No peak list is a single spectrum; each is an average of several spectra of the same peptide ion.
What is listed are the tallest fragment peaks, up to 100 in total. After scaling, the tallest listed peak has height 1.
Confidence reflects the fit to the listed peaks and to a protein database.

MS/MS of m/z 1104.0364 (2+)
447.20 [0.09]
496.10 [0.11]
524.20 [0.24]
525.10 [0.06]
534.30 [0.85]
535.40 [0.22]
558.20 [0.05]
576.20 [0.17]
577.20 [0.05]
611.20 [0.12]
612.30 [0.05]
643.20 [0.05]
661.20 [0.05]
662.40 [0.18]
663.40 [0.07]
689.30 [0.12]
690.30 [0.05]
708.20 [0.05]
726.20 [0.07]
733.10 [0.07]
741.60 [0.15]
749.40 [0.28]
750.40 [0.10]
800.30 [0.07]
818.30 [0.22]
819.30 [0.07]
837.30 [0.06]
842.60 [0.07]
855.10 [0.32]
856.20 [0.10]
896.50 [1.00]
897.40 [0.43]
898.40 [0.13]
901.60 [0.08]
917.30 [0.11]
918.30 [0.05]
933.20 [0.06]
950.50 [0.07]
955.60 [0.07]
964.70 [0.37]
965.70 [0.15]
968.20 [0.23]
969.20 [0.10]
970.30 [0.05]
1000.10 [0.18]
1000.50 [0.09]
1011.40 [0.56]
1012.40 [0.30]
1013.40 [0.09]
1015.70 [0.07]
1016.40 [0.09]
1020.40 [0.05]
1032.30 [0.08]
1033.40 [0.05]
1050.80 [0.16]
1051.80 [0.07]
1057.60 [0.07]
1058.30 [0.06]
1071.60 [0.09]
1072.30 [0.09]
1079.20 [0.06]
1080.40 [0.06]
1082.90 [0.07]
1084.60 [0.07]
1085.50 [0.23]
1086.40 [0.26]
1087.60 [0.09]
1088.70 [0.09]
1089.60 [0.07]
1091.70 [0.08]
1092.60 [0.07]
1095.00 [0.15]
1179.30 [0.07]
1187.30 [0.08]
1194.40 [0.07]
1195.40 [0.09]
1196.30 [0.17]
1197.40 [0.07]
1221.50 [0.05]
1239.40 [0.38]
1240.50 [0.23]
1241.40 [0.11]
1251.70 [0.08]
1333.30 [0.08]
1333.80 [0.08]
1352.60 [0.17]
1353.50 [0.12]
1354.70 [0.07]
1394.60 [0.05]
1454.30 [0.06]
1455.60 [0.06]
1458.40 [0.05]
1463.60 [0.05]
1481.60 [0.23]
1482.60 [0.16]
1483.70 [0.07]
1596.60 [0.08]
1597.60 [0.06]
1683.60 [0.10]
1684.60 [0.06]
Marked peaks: a5 496.10 | b5 524.20 | b5 M+1 525.10 | y4 534.30 | y4 M+1 535.40 | b6 611.20 | b6 M+1 612.30 | y5 662.40 | y5 M+1 663.40 | b7-18 708.20 | b7 726.20 | y12(2+) 741.60 | y6 749.40 | y6 M+1 750.40 | b8-18 837.30 | b8 855.10 | b8 M+1 856.20 | y7 896.50 | y7 M+1 897.40 | y16(2+) 964.70 | b9 968.20 | b9 M+1 969.20 | y17(2+) 1000.10 | y8 1011.40 | y8 M+1 1012.40 | precursor-18(2+) 1095.00 | b11-17 1179.30 | b11 1196.30 | b11 M+1 1197.40 | y10-18 1221.50 | y10 1239.40 | y10 M+1 1240.50 | y11 1352.60 | y11 M+1 1353.50 | b13 1458.40 | y12-18 1463.60 | y12 1481.60 | y12 M+1 1482.60 | y13 1596.60 | y13 M+1 1597.60 | y14 1683.60 | y14 M+1 1684.60
Match: Q(-17.03)PAPFSDEIEVDFSKPYVR - 0.99
Mods: cyclisation to pyroglutamate on Q1 | Elemental formula: C102H147N23O32 | Theoretical neutral mass: 2206.0582 Da | Intensity explained: 63% | Organism: Rattus norvegicus | Order not shown by the fragments: Q1-P2, P4-F5, E10-V11, P16-R19

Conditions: Sampled organism(s): Rattus norvegicus. MS/MS fragmentation: CID. Expect fragment mass errors of up to 0.5 m/z.